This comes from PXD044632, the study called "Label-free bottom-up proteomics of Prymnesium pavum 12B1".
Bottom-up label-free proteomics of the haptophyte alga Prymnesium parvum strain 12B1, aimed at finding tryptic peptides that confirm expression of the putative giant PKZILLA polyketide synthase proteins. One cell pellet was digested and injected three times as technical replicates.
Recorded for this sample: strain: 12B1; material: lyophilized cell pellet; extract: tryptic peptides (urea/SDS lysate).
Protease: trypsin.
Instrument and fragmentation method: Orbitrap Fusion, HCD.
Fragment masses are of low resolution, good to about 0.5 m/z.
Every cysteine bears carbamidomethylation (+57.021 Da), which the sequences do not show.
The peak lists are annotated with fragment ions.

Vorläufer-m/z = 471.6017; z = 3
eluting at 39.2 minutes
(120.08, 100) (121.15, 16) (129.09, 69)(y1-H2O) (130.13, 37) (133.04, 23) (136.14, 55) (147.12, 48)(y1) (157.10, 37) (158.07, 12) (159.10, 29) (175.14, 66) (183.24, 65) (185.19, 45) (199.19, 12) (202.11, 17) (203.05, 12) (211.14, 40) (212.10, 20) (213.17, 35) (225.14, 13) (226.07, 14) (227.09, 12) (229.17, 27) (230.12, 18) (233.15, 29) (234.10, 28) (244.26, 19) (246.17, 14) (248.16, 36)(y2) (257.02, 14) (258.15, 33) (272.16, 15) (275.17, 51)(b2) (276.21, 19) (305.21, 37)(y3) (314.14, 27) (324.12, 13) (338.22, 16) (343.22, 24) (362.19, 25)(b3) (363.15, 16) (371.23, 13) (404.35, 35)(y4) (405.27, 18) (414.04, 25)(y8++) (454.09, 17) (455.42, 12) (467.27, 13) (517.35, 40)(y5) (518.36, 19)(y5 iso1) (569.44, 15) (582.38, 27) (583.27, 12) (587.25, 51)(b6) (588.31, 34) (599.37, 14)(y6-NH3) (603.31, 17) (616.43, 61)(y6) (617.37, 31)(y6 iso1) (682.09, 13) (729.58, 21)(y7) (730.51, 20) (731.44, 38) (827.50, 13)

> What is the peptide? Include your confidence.
HHSPGAPIVLVGTK [very strong]